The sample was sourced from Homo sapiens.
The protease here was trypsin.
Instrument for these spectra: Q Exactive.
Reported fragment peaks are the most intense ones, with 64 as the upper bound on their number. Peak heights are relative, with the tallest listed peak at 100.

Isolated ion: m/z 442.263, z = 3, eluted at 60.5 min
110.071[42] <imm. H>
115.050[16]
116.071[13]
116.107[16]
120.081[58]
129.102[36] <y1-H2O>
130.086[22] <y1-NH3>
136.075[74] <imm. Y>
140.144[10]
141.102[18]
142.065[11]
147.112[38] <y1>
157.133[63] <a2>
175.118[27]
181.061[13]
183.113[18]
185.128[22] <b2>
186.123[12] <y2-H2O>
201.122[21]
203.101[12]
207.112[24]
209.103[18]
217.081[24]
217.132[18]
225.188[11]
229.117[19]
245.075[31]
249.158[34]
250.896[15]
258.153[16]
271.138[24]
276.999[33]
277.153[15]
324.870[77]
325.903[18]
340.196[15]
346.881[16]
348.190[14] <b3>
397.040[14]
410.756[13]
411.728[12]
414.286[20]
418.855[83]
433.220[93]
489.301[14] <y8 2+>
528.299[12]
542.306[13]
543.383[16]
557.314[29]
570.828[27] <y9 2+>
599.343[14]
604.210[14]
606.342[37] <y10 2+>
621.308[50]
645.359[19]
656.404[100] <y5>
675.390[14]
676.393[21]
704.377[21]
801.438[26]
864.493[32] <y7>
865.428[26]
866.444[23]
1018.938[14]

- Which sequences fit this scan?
  * LAYIAHPK[GG]LGK | secure

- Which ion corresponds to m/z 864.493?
  m/z 864.493, ion y7, the last 7 residues (AHPKLGK), charge 1+.